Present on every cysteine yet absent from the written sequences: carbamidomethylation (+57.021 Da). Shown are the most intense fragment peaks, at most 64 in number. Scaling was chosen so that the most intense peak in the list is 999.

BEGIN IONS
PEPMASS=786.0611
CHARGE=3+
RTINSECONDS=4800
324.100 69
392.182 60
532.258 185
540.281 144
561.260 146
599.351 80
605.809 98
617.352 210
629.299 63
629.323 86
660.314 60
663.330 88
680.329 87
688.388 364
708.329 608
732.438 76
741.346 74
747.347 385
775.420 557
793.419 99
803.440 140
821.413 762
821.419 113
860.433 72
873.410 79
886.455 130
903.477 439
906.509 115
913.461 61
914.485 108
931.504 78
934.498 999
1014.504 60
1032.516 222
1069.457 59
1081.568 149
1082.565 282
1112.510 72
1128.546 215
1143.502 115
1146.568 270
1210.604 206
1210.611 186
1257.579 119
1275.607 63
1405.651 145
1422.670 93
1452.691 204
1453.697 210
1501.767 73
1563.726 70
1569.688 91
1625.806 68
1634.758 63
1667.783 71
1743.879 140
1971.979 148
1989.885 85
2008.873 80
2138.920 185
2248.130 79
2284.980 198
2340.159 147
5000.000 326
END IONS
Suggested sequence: RPFCFILFENEQSAEEVLK, firm
Mods: only the fixed ones; Chemical formula: C107H162N26O32S; Calculated mass: 2355.1569 Da; Error: +1.9 ppm; Matched intensity: 56%; Bonds covered: 11 of 18; Precursor neutral mass: 2355.161 Da
What each peak is: 561.260 is b4 | 605.809 is b9^2 | 617.352 is y5 | 629.299 is y11-H2O^2 | 688.388 is y6 | 708.329 is b5 | 775.420 is y7 | 793.419 is a6 | 821.413 is b6 | 886.455 is y8-NH3 | 903.477 is y8 | 906.509 is a7 | 934.498 is b7 | 1014.504 is y9-H2O | 1032.516 is y9 | 1081.568 is b8 | 1128.546 is y10-H2O | 1146.568 is y10 | 1210.611 is b9 | 1275.607 is y11 | 1405.651 is y12-NH3 | 1422.670 is y12 | 1453.697 is b11

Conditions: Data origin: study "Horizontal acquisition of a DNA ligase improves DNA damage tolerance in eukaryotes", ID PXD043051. The sample originates from Adineta vaga. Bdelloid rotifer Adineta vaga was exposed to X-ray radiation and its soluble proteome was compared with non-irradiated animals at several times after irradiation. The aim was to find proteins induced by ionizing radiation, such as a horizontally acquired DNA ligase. Conditions of this sample: material: whole animal soluble protein extract. Protease for the digest: trypsin. Spectra were acquired on timsTOF Pro.